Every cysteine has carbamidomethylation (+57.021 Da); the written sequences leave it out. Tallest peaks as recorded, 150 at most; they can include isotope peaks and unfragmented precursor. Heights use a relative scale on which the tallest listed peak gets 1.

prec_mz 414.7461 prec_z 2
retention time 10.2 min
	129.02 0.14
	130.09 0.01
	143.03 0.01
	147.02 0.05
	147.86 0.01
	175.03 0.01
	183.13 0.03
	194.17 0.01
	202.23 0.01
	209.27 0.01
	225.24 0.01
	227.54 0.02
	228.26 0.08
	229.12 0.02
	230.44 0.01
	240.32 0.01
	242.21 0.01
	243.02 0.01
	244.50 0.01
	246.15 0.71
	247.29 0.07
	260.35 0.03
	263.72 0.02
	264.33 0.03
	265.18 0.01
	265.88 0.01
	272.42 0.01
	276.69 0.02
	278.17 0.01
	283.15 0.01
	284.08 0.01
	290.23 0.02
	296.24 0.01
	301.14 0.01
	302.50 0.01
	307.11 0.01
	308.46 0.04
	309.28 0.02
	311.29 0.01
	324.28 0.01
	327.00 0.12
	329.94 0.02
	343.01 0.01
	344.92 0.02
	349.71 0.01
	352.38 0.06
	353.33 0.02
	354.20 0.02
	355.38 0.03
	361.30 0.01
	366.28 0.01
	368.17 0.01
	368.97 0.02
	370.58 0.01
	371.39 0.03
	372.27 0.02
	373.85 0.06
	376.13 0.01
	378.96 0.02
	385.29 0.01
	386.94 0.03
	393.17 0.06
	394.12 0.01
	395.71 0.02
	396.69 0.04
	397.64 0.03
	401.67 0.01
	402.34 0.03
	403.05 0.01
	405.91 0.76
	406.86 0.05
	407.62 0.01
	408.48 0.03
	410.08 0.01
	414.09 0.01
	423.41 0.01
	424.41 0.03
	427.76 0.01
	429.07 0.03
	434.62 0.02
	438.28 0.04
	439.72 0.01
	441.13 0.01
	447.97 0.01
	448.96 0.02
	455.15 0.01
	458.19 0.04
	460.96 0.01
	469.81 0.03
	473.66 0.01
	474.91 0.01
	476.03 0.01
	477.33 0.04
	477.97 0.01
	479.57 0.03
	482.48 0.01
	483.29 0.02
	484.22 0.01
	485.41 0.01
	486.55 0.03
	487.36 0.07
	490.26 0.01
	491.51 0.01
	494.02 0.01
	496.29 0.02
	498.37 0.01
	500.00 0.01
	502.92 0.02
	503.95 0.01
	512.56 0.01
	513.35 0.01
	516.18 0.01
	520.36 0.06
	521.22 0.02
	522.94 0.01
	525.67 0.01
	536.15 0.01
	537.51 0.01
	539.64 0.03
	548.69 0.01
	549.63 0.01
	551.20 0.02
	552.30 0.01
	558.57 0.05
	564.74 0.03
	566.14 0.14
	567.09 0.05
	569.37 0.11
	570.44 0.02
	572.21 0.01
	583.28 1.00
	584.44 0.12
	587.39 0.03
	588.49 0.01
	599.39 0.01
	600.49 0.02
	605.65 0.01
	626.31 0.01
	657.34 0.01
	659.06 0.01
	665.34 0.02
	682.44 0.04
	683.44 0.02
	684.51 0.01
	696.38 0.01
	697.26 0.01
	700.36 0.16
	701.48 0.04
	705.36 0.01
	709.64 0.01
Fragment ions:
ion	m/z
b(5)+	583.28
parent-H2O++	405.91
y(2)+	246.15
y(6)+	700.36
y(1)-H2O+	129.02
b(5)-NH3+	566.14
b(5)+ iso1	584.44
y(2)-H2O+	228.26
b(5)-NH3+ iso1	567.09
y(1)+	147.02
y(4)+	458.19
y(6)+ iso1	701.48
b(6)-NH3+	665.34
b(3)-NH3+	354.20
Proposed sequence: KIEPDVK
Confidence in the match: 0.50
Could also be: KLEPDVK, 0.50
These differ only by I and L, which have the same mass.
Precursor neutral mass: 827.478 Da

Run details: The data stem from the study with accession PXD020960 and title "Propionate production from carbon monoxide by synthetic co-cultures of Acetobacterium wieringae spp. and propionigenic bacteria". The study covers Acetobacterium wieringae and Anaerotignum neopropionicum DSM 3847. Experimental condition: strain: Acetobacterium wieringae strain JM + Anaerotignum neopropionicum DSM 3847; material: cell pellet; treatment: carbon monoxide with 20 mM acetate; medium: basal medium with 1 mM formate, 0.1 g/L yeast extract, 20 mM acetate, CO/N2/CO2 (50:30:20) headspace; time: day 4; extract: SDS lysate, in-gel trypsin digest; fraction: gel slice 1. Proteins were proteolysed with trypsin. The peptide ions were fragmented by CID; the mass spectrometer was LTQ Orbitrap. MS2 resolution: low (0.5 m/z tolerance).